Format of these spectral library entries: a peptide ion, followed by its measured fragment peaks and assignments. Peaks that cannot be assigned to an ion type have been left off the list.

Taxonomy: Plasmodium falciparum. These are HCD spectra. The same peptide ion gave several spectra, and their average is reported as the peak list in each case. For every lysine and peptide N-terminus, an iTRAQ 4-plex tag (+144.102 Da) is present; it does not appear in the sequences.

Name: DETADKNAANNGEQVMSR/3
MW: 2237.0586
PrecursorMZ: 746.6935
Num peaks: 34
145.11 5 whole tag
158.09 6 y1-NH3
175.12 6 y1
245.12 3 y2-NH3
260.14 10 b1
262.15 5 y2
361.18 6 a2
387.25 4 internal KN
389.18 12 b2
393.19 16 y3
458.28 4 internal KNA
472.22 12 b3-H2O
474.25 4 y4-H2O
474.75 17 b6++
490.23 9 b3
492.26 15 y4
522.76 5 b7-H2O++
529.32 4 internal KNAA
531.77 78 b7++
543.25 5 b4-H2O
561.26 10 b4
567.29 78 b8++
602.30 19 y5-H2O
602.81 64 b9++
620.32 33 y5
651.32 7 b10-NH3++
659.83 52 b10++
676.29 70 b5
716.84 11 b11++
740.68 17 p-H2O+++
741.02 31 p-NH3+++
749.36 10 y6
806.38 100 y7
903.40 6 y8-NH3
How sure: very high, 99%